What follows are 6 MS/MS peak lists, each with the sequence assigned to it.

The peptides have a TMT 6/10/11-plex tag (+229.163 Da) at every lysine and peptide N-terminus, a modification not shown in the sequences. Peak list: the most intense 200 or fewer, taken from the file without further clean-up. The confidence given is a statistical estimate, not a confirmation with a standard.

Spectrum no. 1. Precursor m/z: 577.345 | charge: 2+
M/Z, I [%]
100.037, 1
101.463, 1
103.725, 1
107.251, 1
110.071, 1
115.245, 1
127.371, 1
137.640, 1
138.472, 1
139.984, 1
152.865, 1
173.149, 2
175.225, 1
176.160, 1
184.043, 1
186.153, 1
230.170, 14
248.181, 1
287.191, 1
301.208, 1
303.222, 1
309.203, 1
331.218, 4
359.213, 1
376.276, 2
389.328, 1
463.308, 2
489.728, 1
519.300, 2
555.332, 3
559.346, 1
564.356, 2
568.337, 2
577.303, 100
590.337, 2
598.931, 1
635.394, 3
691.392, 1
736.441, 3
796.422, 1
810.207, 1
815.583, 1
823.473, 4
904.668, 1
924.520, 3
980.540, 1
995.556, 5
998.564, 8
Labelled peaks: y1 = 376.28, y2 = 463.31, y3 = 564.36, y4 = 635.39, y5 = 736.44, y6 = 823.47, b1 = 331.22, b3 = 519.30, b4 = 590.34, a1 = 303.22, prec-H2O^2 = 568.34, intact tag = 230.17
Assignment: TSTATSK
Confidence in the match: 99%
Alternative assignments: none
PTMs: only the fixed ones | Elemental formula: C43[13C]8H90N10[15N]2O17 | Monoisotopic mass: 1152.6756 Da | Intensity explained: 21% | Bond coverage: 6 of 6

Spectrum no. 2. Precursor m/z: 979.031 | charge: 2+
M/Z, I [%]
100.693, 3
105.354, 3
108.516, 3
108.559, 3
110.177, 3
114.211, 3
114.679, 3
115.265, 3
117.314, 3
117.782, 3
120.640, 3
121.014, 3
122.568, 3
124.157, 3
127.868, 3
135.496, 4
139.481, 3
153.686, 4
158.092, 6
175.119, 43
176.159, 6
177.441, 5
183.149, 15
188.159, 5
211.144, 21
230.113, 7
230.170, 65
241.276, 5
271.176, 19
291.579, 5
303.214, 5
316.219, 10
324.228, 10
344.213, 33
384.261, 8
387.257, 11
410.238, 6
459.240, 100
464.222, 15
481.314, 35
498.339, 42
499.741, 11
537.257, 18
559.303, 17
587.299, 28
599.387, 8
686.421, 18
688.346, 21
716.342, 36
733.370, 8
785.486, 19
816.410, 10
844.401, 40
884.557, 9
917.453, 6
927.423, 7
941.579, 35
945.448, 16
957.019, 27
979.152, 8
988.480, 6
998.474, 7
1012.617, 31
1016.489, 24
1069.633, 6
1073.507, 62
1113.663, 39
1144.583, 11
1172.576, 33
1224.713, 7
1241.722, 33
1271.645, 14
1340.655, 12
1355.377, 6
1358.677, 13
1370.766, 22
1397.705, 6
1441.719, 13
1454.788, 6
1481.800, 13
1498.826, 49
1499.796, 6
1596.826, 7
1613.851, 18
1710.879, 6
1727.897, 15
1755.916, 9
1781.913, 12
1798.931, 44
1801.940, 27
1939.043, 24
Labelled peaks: y1 = 175.12, y4 = 498.34, y5 = 599.39, y6 = 686.42, y7 = 785.49, y8 = 884.56, y9 = 941.58, y10 = 1012.62, y11 = 1113.66, y12 = 1241.72, y13 = 1370.77, y14 = 1498.83, y15 = 1613.85, b1 = 344.21, b2 = 459.24, b3 = 587.30, b4 = 716.34, b5 = 844.40, b6 = 945.45, b7 = 1016.49, b8 = 1073.51, b9 = 1172.58, b10 = 1271.65, b11 = 1358.68, y1-NH3 = 158.09, y2-NH3 = 271.18, y3-NH3 = 384.26, y4-NH3 = 481.31, y14-NH3 = 1481.80, y15-NH3 = 1596.83, b7-H2O = 998.47, b11-H2O = 1340.66, b12-H2O = 1441.72, a1 = 316.22, a3 = 559.30, a4 = 688.35, a5 = 816.41, a6 = 917.45, a9 = 1144.58, int(PL-CO) = 183.15, int(PL) = 211.14, int(QT) = 230.11, int(PLI) = 324.23, intact tag = 230.17
Assignment: NDQEQTAGVVSTPLIR
Confidence in the match: 99%
Alternative assignments: none
PTMs: only the fixed ones | Elemental formula: C80[13C]4H142N23[15N]O29 | Monoisotopic mass: 1956.0479 Da | Intensity explained: 74% | Bond coverage: 13 of 15

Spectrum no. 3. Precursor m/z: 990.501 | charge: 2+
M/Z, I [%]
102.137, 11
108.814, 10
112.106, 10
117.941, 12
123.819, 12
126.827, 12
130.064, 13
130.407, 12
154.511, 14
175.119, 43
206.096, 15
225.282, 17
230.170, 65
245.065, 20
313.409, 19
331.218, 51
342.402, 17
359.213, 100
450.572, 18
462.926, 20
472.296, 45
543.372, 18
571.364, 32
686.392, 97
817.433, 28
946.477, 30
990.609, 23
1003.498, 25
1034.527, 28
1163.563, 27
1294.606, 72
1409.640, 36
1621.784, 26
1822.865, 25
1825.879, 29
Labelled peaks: y1 = 175.12, y9 = 1034.53, y10 = 1163.56, y11 = 1294.61, y12 = 1409.64, y14 = 1621.78, b1 = 359.21, b2 = 472.30, b3 = 571.36, b4 = 686.39, b5 = 817.43, b6 = 946.48, b7 = 1003.50, a1 = 331.22, a3 = 543.37, intact tag = 230.17
Assignment: ELVDMEGWTLLSSDR
Confidence in the match: 99%
Alternative assignments: none
PTMs: only the fixed ones | Elemental formula: C83[13C]4H139N20[15N]O29S | Monoisotopic mass: 1978.9873 Da | Intensity explained: 70% | Bond coverage: 8 of 14

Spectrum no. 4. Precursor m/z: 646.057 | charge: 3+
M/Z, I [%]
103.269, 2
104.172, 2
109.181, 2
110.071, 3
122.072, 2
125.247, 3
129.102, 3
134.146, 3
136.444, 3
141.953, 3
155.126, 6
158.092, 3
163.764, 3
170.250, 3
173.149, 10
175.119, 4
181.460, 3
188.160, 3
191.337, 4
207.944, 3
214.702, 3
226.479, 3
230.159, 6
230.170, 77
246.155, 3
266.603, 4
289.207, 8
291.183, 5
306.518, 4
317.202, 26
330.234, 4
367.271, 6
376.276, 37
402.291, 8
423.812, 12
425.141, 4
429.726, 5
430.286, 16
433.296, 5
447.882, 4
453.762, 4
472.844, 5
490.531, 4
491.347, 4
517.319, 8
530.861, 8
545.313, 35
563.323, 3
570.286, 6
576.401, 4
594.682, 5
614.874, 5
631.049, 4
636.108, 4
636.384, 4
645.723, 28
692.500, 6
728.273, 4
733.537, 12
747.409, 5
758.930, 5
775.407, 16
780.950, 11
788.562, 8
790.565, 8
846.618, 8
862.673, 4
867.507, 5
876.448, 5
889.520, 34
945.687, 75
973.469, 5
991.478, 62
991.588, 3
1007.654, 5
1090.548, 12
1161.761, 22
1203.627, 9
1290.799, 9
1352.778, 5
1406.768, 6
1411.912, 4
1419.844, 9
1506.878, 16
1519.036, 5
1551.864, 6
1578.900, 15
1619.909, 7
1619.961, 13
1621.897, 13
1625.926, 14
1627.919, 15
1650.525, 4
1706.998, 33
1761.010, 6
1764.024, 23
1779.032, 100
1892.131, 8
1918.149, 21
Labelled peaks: y1 = 376.28, y2 = 733.54, y2^2 = 367.27, y3 = 846.62, y3^2 = 423.81, y4 = 945.69, y5^2 = 530.86, y6 = 1161.76, y7 = 1290.80, y8 = 1419.84, y9 = 1506.88, y10 = 1619.96, b1 = 317.20, b2 = 430.29, b3 = 517.32, b5 = 775.41, b6 = 876.45, b7 = 991.48, b8 = 1090.55, b9 = 1203.63, b10^2 = 780.95, b7-H2O = 973.47, a1 = 289.21, a2 = 402.29, a5 = 747.41, intact tag = 230.17
Assignment: SLSEETDVLKK
Confidence in the match: 99%
Alternative assignments: none
PTMs: only the fixed ones | Elemental formula: C77[13C]12H153N16[15N]3O27 | Monoisotopic mass: 1935.1497 Da | Intensity explained: 45% | Bond coverage: 10 of 10 | From protein: Centrosomal protein of 55 kDa (CEP55, A0A8C0TFD0) | Position in protein: 120-130

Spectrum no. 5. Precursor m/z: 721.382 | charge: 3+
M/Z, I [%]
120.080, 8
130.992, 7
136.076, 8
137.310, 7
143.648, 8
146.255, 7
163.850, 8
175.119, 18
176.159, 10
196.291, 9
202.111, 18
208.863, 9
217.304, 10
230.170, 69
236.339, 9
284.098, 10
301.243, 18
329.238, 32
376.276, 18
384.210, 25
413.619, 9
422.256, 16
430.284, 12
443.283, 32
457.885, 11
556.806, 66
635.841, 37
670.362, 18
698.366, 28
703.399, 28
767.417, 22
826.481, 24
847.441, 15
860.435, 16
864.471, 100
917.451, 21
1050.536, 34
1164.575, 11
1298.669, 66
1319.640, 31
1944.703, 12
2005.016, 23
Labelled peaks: y1 = 175.12, y7 = 670.36, y8 = 767.42, y8^2 = 384.21, y9 = 864.47, y11 = 1050.54, y14 = 1319.64, y17^2 = 860.44, y18^2 = 917.45, b1 = 329.24, b2 = 443.28, b5^2 = 422.26, b8^2 = 556.81, b10 = 1298.67, b11^2 = 698.37, y9-NH3 = 847.44, b5-NH3 = 826.48, a1 = 301.24, immonium F = 120.08, intact tag = 230.17
Assignment: VNPFRPGDGEPPPAAGAQR
Confidence in the match: 90%
Alternative assignments: none
PTMs: only the fixed ones | Elemental formula: C92[13C]4H149N28[15N]O28 | Monoisotopic mass: 2161.1231 Da | Intensity explained: 70% | Bond coverage: 8 of 18 | From protein: Zyxin (ZYX, A0A8C0Q872) | Position in protein: 36-54

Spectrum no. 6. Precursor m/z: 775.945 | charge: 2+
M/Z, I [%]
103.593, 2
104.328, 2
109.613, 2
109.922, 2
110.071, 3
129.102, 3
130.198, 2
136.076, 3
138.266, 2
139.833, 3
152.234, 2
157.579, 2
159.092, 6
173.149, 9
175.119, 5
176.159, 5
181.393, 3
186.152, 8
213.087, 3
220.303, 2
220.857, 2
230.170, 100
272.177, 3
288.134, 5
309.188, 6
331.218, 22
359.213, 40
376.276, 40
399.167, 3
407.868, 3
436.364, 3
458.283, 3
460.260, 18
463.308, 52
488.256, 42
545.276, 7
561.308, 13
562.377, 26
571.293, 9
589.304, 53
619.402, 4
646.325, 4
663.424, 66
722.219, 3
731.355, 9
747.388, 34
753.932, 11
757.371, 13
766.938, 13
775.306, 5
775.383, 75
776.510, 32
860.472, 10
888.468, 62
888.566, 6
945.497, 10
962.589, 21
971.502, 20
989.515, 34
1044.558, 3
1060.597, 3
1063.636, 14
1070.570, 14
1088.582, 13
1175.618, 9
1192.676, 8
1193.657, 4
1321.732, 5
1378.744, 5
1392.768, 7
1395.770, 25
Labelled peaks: y1 = 376.28, y2 = 463.31, y3 = 562.38, y4 = 663.42, y6 = 962.59, y7 = 1063.64, y8 = 1192.68, b1 = 359.21, b2 = 488.26, b3 = 589.30, b5 = 888.47, b6 = 989.52, b7 = 1088.58, b8 = 1175.62, b3-H2O = 571.29, b4-H2O = 757.37, b6-H2O = 971.50, b7-H2O = 1070.57, a1 = 331.22, a2 = 460.26, a3 = 561.31, a5 = 860.47, prec-H2O^2 = 766.94, int(TW) = 288.13, immonium W = 159.09, intact tag = 230.17
Assignment: EETWITVSK
Confidence in the match: 99%
Alternative assignments: none
PTMs: only the fixed ones | Elemental formula: C65[13C]8H117N13[15N]2O21 | Monoisotopic mass: 1549.8758 Da | Intensity explained: 68% | Bond coverage: 7 of 8

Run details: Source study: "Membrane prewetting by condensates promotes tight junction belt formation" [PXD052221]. Sample from Canis lupus familiaris. Protein digestion was performed with trypsin. Measured on Orbitrap Fusion Lumos.